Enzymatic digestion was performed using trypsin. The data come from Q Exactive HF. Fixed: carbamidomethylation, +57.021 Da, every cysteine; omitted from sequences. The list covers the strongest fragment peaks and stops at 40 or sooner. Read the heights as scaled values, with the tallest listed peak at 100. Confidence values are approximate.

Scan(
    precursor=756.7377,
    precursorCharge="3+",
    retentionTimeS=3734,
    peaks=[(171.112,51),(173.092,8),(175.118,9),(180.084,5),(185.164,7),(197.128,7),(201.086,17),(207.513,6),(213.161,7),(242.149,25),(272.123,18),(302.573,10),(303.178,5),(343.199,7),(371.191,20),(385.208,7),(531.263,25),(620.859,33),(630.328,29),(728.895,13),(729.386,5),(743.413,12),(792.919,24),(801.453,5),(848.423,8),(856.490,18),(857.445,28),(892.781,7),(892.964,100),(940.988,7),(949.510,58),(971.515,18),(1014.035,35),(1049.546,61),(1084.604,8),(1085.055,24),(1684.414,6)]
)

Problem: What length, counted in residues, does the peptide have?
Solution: A total of 21 residues.

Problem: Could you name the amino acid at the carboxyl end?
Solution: R (arginine).

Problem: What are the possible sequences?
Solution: VAAEIAEQTDRIDILVNNAGR
Estimated probability: 99%
Competing matches: n/a

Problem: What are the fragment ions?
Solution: {"171.11": "b2", "173.09": "int. AE-CO", "175.12": "y1", "185.16": "int. LV-CO", "201.09": "int. AE", "213.16": "int. LV", "242.15": "b3", "272.12": "int. AAE", "303.18": "y3", "343.20": "a4", "371.19": "b4", "385.21": "int. AAEI", "531.26": "y5", "620.86": "y11++", "630.33": "y6", "728.90": "y13++", "743.41": "y7", "792.92": "y14++", "856.49": "y8", "857.45": "y15++", "892.96": "y16++", "940.99": "y17-NH3++", "949.51": "y17++", "971.52": "y9", "1014.04": "y18++", "1049.55": "y19++", "1084.60": "y10", "1085.06": "y20++"}

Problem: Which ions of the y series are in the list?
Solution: y1, y3, y5, y6, y7, y8, y9, y10, y11, y13, y14, y15, y16, y17, y18, y19 and y20.